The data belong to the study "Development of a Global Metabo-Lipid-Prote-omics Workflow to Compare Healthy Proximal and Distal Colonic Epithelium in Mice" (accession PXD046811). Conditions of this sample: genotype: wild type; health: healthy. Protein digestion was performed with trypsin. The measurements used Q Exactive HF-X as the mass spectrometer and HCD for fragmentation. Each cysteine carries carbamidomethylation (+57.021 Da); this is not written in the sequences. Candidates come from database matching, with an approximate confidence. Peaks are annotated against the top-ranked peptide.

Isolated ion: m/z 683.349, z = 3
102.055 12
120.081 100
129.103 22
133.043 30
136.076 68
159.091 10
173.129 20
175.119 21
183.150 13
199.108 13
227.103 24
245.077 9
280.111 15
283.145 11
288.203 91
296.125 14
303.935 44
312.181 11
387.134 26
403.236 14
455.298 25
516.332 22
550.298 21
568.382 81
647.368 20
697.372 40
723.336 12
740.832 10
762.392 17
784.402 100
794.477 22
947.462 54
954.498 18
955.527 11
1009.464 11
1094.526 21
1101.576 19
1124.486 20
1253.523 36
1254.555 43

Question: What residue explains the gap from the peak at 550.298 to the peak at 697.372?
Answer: It works out to 147.074, which fits phenylalanine (F) (residue mass 147.068).

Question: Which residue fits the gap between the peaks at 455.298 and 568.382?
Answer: Taking the difference yields 113.084, in agreement with leucine or isoleucine (L/I), residue mass 113.084.

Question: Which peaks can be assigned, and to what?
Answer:
ion	m/z
immonium E	102.06
immonium F	120.08
immonium C(cam)	133.04
immonium Y	136.08
y1	175.12
internal PE-CO	199.11
internal PE	227.10
y2	288.20
internal PEC	387.13
b4	455.30
y4	550.30
b5	568.38
y5	697.37
y11²⁺	740.83
y6	784.40
b7	794.48
y7	947.46
y8	1094.53
b9	1101.58
y9	1254.56

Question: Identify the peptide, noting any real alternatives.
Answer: KNVLLPECFYSFFDLR (very strong, 99%)

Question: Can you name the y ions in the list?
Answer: y1, y2, y4, y5, y6, y7, y8, y9 and y11.

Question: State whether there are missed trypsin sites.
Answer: 1, namely after K1.

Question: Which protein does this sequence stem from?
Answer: Epithelial splicing regulatory protein 1 (Esrp1, Q3US41), residues 125 to 140.